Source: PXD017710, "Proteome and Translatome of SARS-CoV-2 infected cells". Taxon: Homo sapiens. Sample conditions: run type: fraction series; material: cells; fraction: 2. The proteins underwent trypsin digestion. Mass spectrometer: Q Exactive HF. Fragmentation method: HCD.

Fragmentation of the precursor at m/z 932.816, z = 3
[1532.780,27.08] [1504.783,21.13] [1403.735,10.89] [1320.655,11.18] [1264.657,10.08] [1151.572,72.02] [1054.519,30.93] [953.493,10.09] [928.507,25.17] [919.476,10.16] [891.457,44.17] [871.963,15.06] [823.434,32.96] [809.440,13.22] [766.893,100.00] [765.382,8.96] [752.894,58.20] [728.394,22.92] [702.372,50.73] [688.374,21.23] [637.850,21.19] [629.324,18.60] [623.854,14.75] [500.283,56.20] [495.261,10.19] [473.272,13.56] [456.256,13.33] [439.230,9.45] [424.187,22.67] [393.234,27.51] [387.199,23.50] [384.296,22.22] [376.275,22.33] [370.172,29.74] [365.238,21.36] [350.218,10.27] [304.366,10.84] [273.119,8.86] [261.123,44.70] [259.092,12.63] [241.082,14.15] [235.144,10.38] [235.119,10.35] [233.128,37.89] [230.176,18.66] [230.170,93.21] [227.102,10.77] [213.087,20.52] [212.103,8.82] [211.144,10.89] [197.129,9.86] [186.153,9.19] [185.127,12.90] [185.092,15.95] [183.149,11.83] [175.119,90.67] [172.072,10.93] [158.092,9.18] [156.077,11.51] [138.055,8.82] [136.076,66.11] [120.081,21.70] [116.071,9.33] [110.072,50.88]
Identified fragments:
Y immonium 136.076
y1-NH3+ 158.092
y1+ 175.119
internal PL-CO 183.149
internal PD-CO 185.092
internal PL 211.144
internal PD 213.087
cleaved tag 230.170
internal PY-CO 233.128
internal EE-H2O 241.082
internal EE 259.092
internal PY 261.123
y2-NH3+ 273.119
a1+ 365.238
y3-NH3+ 370.172
y3+ 387.199
b1+ 393.234
internal PYY 424.187
internal LRGE 456.256
b6++ 473.272
y4+ 500.283
y5+ 629.324
b9++ 637.850
b10++ 702.372
y6+ 728.394
internal PYYVEL 765.382
b11++ 766.893
b12++ 823.434
b13++ 871.963
y7+ 891.457
b6-NH3+ 928.507
b14++ 953.493
y8+ 1054.519
y9+ 1151.572
y10+ 1264.657
b10+ 1403.735
a11+ 1504.783
b11+ 1532.780
Top candidate: [TMT6plex]-YPLRGELSEEELPYYVELPDR
Probability correct: 0.99
Close rivals: n/a
Modifications: a TMT 6/10/11-plex tag on the N-terminus; Theoretical neutral mass: 2795.4221 Da; Cleavages seen: 13 of 20; From protein: Protein DOP1B (DOP1B, Q9Y3R5); Protein positions: 1078-1098; Taxon: Homo sapiens; Precursor neutral mass: 2795.426 Da; Residues the ladder does not order: P2-E6, L7-E9, P19-D20